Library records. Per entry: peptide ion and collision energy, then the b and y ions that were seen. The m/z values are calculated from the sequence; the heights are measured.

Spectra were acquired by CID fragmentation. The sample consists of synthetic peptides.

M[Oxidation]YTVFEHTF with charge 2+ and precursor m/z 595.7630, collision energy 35
267.134 100 y2
311.106 779 b2
340.656 20 y5 2+
404.193 280 y3
412.154 310 b3
440.714 10 y7 2+
462.700 30 b7 2+
511.222 150 b4
513.224 500 b8 2+
522.245 70 y8 2+
533.235 280 y4
658.291 80 b5
680.304 999 y5
779.372 549 y6
787.333 100 b6
880.420 859 y7
924.392 120 b7
1025.440 70 b8
1043.483 60 y8

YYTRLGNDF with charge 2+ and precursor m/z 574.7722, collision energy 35
166.086 20 y1
281.113 60 y2
327.134 180 b2
395.156 20 y3
428.182 50 b3
434.719 20 b7 2+
452.178 40 y4
492.233 240 b8 2+
493.241 80 y8 2+
565.262 999 y5
584.283 110 b4
697.367 110 b5
721.363 80 y6
754.388 60 b6
822.410 669 y7
868.431 100 b7
983.458 80 b8
985.474 40 y8

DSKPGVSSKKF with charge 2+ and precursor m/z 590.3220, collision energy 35
294.181 90 y2
331.161 20 b3
425.245 40 y8 2+
428.214 10 b4
489.293 120 y9 2+
507.783 460 b10 2+
509.308 20 y4
532.809 999 y10 2+
584.304 10 b6
596.340 30 y5
695.409 10 y6
752.430 50 y7
758.368 20 b8
849.483 929 y8
886.463 230 b9

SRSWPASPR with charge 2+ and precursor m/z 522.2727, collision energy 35
175.119 120 y1
244.140 220 b2
264.150 20 y5 2+
272.172 160 y2
307.656 10 b5 2+
331.172 120 b3
343.174 20 b6 2+
357.190 20 y6 2+
359.204 90 y3
386.690 20 b7 2+
430.241 90 y4
435.217 10 b8 2+
478.757 80 y8 2+
517.252 90 b4
527.294 539 y5
614.305 30 b5
685.342 240 b6
713.373 380 y6
772.374 649 b7
800.405 999 y7
869.426 110 b8

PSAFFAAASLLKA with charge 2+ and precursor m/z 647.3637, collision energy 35
218.150 80 y2
256.129 70 b3
331.234 40 y3
403.198 100 b4
444.318 20 y4
446.269 20 y9 2+
519.803 40 y10 2+
531.350 190 y5
550.266 110 b5
555.321 100 y11 2+
598.837 40 y12 2+
602.387 999 y6
621.303 190 b6
673.424 220 y7
692.340 110 b7
744.461 260 y8
763.377 180 b8
850.409 50 b9
891.530 360 y9
963.493 40 b10
1038.598 180 y10
1076.578 320 b11
1109.635 110 y11
1196.667 60 y12
1204.672 20 b12

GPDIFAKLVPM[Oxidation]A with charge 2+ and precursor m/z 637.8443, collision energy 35
237.090 20 y2
270.108 60 b3
334.143 639 y3
383.193 30 b4
433.212 40 y4
530.261 30 b5
546.296 10 y5
593.320 50 b11 2+
601.298 30 b6
609.334 20 y11 2+
674.391 40 y6
729.393 20 b7
745.428 60 y7
842.477 60 b8
892.496 120 y8
941.545 999 b9
1038.598 10 b10

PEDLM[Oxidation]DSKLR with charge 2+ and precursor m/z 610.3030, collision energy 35
175.119 38 y1
227.103 154 b2
288.203 77 y2
342.130 365 b3
416.298 77 y3
439.742 77 y7 2+
455.214 135 b4
497.255 615 y8 2+
503.330 500 y4
523.247 19 b9 2+
561.777 288 y9 2+
602.249 999 b5
618.357 230 y5
717.276 269 b6
765.392 250 y6
804.308 19 b7
878.476 269 y7
932.403 58 b8
993.503 423 y8
1045.487 192 b9
1122.546 58 y9

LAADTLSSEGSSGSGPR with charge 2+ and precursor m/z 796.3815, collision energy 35
256.166 10 b3
272.172 30 y2
329.193 130 y3
371.193 80 b4
416.225 70 y4
417.191 10 y9 2+
472.240 110 b5
473.247 210 y5
560.279 270 y6
585.324 260 b6
611.289 40 y13 2+
647.311 220 y7
668.802 20 y14 2+
672.356 110 b7
704.332 799 y8
739.840 20 y16 2+
759.388 70 b8
833.375 290 y9
888.431 200 b9
920.407 509 y10
945.452 110 b10
1007.439 999 y11
1032.484 100 b11
1119.516 50 b12
1120.523 260 y12
1176.538 30 b13
1221.571 120 y13
1263.570 80 b14
1320.591 20 b15
1336.598 60 y14
1407.635 30 y15

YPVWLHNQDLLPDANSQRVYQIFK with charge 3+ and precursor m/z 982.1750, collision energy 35
294.181 30 y2
360.192 30 b3
398.711 20 b6 2+
399.231 30 y6 2+
407.265 40 y3
519.761 50 b8 2+
535.324 40 y4
541.311 20 y8 2+
546.271 70 b4
577.275 60 b9 2+
584.827 70 y9 2+
633.817 60 b10 2+
641.849 50 y10 2+
659.355 90 b5
677.367 619 y11 2+
690.359 70 b11 2+
698.387 50 y5
734.881 40 y12 2+
738.885 30 b12 2+
783.407 490 y13 2+
796.414 190 b6
797.456 140 y6
839.949 150 y14 2+
888.939 120 b15 2+
896.491 559 y15 2+
910.457 140 b7
932.455 70 b16 2+
953.557 130 y7
996.484 30 b17 2+
1018.034 60 y17 2+
1038.516 60 b8
1075.055 529 y18 2+
1081.615 50 y8
1124.069 60 b19 2+
1143.585 999 y19 2+
1153.542 110 b9
1168.647 60 y9
1200.127 589 y20 2+
1205.601 150 b20 2+
1266.627 70 b10
1269.630 320 b21 2+
1282.690 30 y10
1293.167 519 y21 2+
1326.172 120 b22 2+
1342.701 210 y22 2+
1353.727 70 y11
1379.711 240 b11
1391.227 40 y23 2+
1565.807 110 y13
1591.790 80 b13
1662.828 10 b14
1678.891 10 y14

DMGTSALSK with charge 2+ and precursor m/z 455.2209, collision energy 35
147.113 30 y1
234.145 45 y2
247.075 257 b2
304.096 45 b3
347.229 45 y3
397.707 61 y8 2+
405.144 91 b4
418.266 76 y4
492.176 15 b5
505.298 136 y5
563.213 30 b6
606.346 76 y6
663.367 999 y7
676.297 61 b7
763.329 45 b8

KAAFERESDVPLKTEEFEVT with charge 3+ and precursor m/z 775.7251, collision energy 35
517.749 90 b9 2+
567.283 230 b10 2+
615.809 20 b11 2+
672.351 90 b12 2+
703.389 230 b6
736.399 999 b13 2+
851.444 30 b15 2+
915.965 50 b16 2+
989.499 70 b17 2+
1034.490 20 b9
1054.021 470 b18 2+
1063.518 20 y18 2+
1099.037 80 y19 2+
1103.555 190 b19 2+
1133.559 40 b10
1192.610 20 y10
1291.678 10 y11

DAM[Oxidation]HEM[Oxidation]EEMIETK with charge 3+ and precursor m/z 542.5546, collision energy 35
187.071 91 b2
245.647 39 y4 2+
248.160 234 y2
300.608 26 b5 2+
311.167 78 y5 2+
334.107 26 b3
374.125 246 b6 2+
375.689 52 y6 2+
377.203 208 y3
438.647 285 b7 2+
440.210 65 y7 2+
471.166 260 b4
490.287 610 y4
503.168 973 b8 2+
513.728 221 y8 2+
568.688 415 b9 2+
578.249 39 y9 2+
600.208 104 b5
621.328 960 y5
625.230 208 b10 2+
646.779 246 y10 2+
689.752 246 b11 2+
720.296 999 y11 2+
740.275 104 b12 2+
747.244 195 b6
750.370 337 y6
755.815 52 y12 2+
876.286 104 b7
879.413 208 y7
1005.329 156 b8
1136.369 78 b9

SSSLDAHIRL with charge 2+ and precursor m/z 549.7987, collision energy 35
175.071 50 b2
262.103 60 b3
288.203 380 y2
305.195 70 y5 2+
362.709 150 y6 2+
375.187 50 b4
401.287 400 y3
406.201 50 b8 2+
419.251 290 y7 2+
462.767 999 y8 2+
484.251 719 b9 2+
490.214 130 b5
506.283 240 y9 2+
538.346 609 y4
561.251 20 b6
609.383 569 y5
698.310 220 b7
724.410 809 y6
811.394 270 b8
837.494 190 y7
924.526 160 y8

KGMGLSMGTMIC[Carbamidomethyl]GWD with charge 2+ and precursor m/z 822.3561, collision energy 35
317.164 21 b3
320.124 74 y2
374.186 11 b4
377.146 85 y3
381.685 21 b8 2+
432.209 21 b9 2+
487.270 213 b5
497.730 42 b10 2+
537.176 521 y4
554.272 21 b11 2+
574.302 159 b6
634.287 53 b12 2+
650.260 202 y5
662.798 64 b13 2+
705.342 351 b7
755.837 819 b14 2+
762.364 85 b8
781.301 191 y6
863.411 181 b9
882.348 32 y7
939.370 181 y8
994.452 308 b10
1070.410 128 y9
1107.536 999 b11
1157.442 234 y10
1267.567 404 b12
1270.526 21 y11
1324.588 234 b13
1327.548 42 y12